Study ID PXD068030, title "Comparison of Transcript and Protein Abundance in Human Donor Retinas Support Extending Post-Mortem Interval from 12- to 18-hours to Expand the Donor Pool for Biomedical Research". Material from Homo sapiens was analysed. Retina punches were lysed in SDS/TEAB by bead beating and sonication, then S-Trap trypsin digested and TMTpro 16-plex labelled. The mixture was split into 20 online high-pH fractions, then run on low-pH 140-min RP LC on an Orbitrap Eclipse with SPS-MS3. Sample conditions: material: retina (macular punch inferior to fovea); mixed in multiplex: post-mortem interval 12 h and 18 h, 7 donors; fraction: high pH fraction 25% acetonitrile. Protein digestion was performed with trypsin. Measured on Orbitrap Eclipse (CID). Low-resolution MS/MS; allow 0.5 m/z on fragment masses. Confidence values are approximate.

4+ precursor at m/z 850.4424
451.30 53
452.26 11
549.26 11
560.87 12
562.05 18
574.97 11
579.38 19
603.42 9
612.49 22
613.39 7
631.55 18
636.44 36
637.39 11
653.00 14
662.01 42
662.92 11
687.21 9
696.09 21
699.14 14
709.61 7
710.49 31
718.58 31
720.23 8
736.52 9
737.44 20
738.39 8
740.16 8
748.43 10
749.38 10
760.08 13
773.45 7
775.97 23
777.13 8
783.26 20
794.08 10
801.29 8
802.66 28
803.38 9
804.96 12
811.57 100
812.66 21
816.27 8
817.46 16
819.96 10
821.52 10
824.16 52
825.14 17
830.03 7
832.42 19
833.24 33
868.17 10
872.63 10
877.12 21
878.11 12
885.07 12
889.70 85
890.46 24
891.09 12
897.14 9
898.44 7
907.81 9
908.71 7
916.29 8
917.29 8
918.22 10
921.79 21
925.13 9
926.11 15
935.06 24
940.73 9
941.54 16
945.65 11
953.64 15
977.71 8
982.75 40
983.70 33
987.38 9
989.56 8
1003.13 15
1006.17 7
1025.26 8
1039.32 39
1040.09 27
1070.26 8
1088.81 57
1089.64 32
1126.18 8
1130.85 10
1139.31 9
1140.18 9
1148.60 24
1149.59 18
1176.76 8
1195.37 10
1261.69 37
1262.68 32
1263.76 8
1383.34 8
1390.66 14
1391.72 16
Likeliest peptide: (ac)-ATIEEIAHQIIEQQMGEIVTEQQTGQK(tmtpro) - very high
Modified residues: acetylation on the N-terminus and a TMTpro tag on K27 | Theoretical neutral mass: 3397.7360 Da | Precursor error: +1.3 ppm | Matched intensity: 47% | Taxon: Homo sapiens | Order not shown by the fragments: A1-I10, E21-Q23
Labelled peaks: 811.57: y(12)²⁺; 889.70: b(15)²⁺; 1088.81: b(19)²⁺; 451.30: y(1); 824.16: b(14)²⁺; 662.01: y(9)²⁺; 982.75: b(17)²⁺; 1039.32: b(18)²⁺; 1261.69: b(11); 636.44: y(3); 1262.68: b(11) M+1; 718.58: y(10)²⁺; 1148.60: b(10); 877.12: y(13)²⁺; 696.09: b(12)²⁺; 737.44: y(4); 579.38: y(2); 631.55: b(11)²⁺; 1149.59: b(10) M+1; 1390.66: b(12); 760.08: b(13)²⁺; 452.26: y(1) M+1; 574.97: b(10)²⁺; 637.39: y(3) M+1; 918.22: b(16)²⁺; 1139.31: b(20)²⁺; 738.39: y(4) M+1; 1126.18: y(17)²⁺